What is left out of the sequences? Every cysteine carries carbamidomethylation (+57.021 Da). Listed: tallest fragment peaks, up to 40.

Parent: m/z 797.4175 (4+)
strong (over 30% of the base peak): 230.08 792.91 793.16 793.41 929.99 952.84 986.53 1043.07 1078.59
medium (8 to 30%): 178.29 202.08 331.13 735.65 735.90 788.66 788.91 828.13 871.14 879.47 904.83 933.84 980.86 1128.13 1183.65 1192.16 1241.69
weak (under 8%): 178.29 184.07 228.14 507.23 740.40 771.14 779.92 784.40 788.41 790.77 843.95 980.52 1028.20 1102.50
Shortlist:
1. NDTGSTEVQVALLTAQINHLQGHFAEHKK, probability 99%
Monoisotopic mass: 3185.6218 Da; Intensity explained: 84%; Source protein: Small ribosomal subunit protein uS15 (rpsO, Q8X9M2); Species: Escherichia coli; Termini: one end was not made by the enzyme; Order taken from the database: N1-D2, I17-K29
Fragment ions: a2 (202.08), internal VQ (228.14), b2 (230.08), b3 (331.13), y13^2 (779.92), precursor-H2O^4 (792.91), precursor-NH3^4 (793.16), precursor-NH3^4 M+1 (793.41), y22^3 (828.13), y14^2 (843.95), y23^3 (871.14), y15^2 (879.47), y24^3 (904.83), y16^2 (929.99), y25^3 (933.84), y26^3 (952.84), y17^2 (986.53), y18^2 (1043.07), y19^2 (1078.59), b11 (1102.50), y20^2 (1128.13), y21-NH3^2 (1183.65), y21^2 (1192.16), y22^2 (1241.69)

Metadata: This sample is of Escherichia coli origin. The enzyme used for digestion was trypsin. The instrument in this experiment was Orbitrap Fusion Lumos; ions were fragmented by HCD.